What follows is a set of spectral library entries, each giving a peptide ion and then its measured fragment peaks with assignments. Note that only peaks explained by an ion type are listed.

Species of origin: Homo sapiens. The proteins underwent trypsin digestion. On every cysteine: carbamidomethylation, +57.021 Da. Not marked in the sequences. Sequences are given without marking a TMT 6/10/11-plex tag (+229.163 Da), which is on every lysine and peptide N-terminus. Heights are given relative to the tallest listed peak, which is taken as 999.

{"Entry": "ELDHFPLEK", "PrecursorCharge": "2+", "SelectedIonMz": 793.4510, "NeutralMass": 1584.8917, "ions": [[871.457, 153, "b5+"], [862.522, 198, "y5+"], [843.458, 185, "a5+"], [724.381, 666, "b4+"], [715.455, 999, "y4+"], [587.325, 873, "b3+"], [505.322, 136, "y2+"], [472.300, 165, "b2+"], [376.277, 121, "y1+"], [359.211, 183, "b1+"], [230.170, 578, "intact tag"], [110.072, 460, "imm(H)"]]}
Match probability: 0.99

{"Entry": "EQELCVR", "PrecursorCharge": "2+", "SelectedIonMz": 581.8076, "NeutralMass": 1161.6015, "ions": [[889.429, 322, "b5+"], [861.431, 194, "a5+"], [804.402, 358, "y6+"], [786.391, 33, "y6-H2O+"], [729.399, 539, "b4+"], [711.381, 30, "b4-H2O+"], [701.406, 44, "a4+"], [616.314, 915, "b3+"], [588.320, 189, "a3+"], [547.302, 314, "y4+"], [487.269, 256, "b2+"], [434.219, 41, "y3+"], [417.191, 138, "y3-NH3+"], [371.192, 29, "QEL internal"], [359.213, 278, "b1+"], [331.218, 161, "a1+"], [274.188, 139, "y2+"], [274.122, 49, "LC internal"], [260.106, 92, "CV internal"], [258.109, 47, "QE internal"], [257.161, 146, "y2-NH3+"], [232.111, 176, "CV-CO internal"], [230.170, 760, "intact tag"], [175.119, 999, "y1+"], [158.092, 281, "y1-NH3+"], [133.043, 338, "imm(C(cam))"], [112.087, 122, "imm(R-NH3)"], [102.055, 44, "imm(E)"], [101.071, 51, "imm(Q)"]]}
Match probability: 0.99